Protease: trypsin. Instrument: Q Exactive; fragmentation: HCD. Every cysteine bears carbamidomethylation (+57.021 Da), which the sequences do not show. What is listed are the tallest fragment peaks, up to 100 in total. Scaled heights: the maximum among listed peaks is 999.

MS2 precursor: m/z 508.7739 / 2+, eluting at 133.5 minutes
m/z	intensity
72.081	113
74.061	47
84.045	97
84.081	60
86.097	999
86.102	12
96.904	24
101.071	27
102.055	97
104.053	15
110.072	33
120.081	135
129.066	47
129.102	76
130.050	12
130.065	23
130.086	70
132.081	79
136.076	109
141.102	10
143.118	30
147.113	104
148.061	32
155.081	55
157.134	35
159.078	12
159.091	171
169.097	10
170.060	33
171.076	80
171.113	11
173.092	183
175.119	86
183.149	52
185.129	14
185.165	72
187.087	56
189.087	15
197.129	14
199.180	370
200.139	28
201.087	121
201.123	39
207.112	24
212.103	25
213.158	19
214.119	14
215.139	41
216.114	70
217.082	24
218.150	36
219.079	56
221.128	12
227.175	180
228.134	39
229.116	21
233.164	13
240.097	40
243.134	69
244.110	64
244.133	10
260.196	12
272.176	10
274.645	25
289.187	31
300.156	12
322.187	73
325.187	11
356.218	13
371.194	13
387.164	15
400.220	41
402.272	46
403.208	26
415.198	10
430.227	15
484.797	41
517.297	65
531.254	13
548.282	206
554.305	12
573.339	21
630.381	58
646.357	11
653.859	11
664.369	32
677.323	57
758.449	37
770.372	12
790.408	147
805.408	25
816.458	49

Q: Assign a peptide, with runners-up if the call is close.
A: {"AEWLDLAAK": "99%"}

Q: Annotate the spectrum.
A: 84.045 (imm(E-H2O)), 84.081 (imm(K-NH3)), 86.097 (imm(L/I)), 102.055 (imm(E)), 129.102 (y1-H2O), 130.086 (y1-NH3), 147.113 (y1), 159.091 (imm(W)), 173.092 (a2), 200.139 (y2-H2O), 201.087 (b2), 201.123 (y2-NH3), 218.150 (y2), 289.187 (y3), 300.156 (internal-DLA), 371.194 (internal-DLAA), 387.164 (b3), 400.220 (y7-NH3 2+), 402.272 (y4), 415.198 (internal-WLD), 517.297 (y5), 630.381 (y6), 816.458 (y7)

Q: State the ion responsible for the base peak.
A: m/z 86.097: imm(L/I), the immonium ion of leucine or isoleucine.